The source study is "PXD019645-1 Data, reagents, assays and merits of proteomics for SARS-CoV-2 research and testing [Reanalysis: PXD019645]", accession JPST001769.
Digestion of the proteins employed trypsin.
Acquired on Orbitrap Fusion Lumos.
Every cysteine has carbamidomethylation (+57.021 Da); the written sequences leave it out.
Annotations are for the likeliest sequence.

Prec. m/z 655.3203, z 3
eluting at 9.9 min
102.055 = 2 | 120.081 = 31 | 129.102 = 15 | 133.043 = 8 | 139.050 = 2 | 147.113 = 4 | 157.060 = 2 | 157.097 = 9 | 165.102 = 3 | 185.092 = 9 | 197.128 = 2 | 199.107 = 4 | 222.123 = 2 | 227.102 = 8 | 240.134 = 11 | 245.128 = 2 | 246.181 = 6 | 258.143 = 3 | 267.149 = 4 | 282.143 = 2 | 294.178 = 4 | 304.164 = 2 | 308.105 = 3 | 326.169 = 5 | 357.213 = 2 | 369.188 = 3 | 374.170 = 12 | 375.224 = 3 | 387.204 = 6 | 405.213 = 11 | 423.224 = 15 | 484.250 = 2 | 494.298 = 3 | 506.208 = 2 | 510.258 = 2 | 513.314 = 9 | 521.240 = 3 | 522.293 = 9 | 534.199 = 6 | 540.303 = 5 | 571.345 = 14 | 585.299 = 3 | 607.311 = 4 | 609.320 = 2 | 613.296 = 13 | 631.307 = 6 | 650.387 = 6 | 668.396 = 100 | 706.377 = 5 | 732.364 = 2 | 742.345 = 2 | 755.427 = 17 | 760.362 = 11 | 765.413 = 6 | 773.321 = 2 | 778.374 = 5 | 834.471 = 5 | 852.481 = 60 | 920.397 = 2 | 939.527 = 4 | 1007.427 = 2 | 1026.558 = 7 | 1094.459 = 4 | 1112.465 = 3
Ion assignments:
* 147.113 = y1 +K
* 246.181 = y2 +V
* 375.224 = y3 +E
* 571.345 = y5 +PV
* 668.396 = y6 +P
* 755.427 = y7 +S
* 852.481 = y8 +P
* 258.143 = b2 +EK
* 405.213 = b3 +F
* 631.307 = b5 +PE
* 778.374 = b6 +F
* 1112.465 = b9 +CSS
* 129.102 = y1-H2O
* 357.213 = y3-H2O
* 650.387 = y6-H2O
* 834.471 = y8-H2O
* 240.134 = b2-H2O
* 387.204 = b3-H2O
* 484.250 = b4-H2O
* 613.296 = b5-H2O
* 760.362 = b6-H2O
* 920.397 = b7-H2O
* 1007.427 = b8-H2O
* 1094.459 = b9-H2O
* 102.055 = a1
* 157.097 = SP-CO internal
* 185.092 = SP internal
* 197.128 = PV internal
* 199.107 = PE-CO internal
* 227.102 = PE internal
* 245.128 = FP internal
* 282.143 = PSP internal
* 294.178 = PPV internal
* 308.105 = FC internal
* 326.169 = PVE internal
* 374.170 = FPE internal
* 423.224 = PPVE internal
* 521.240 = FPEF internal
* 522.293 = PPVEV internal
* 534.199 = PEFC internal
* 607.311 = PSPPVE internal
* 120.081 = immonium F
* 133.043 = immonium C(cam)
Rank 1: EKFPEFCSSPSPPVEVK
Conf.: very high, 99%
Modified residues: only the fixed ones
Elemental formula: C89H134N20O28S
Calculated mass: 1962.9397 Da
Precursor mass error: -0.3 ppm
Share of listed intensity explained: 86%
Bond coverage: 11 of 16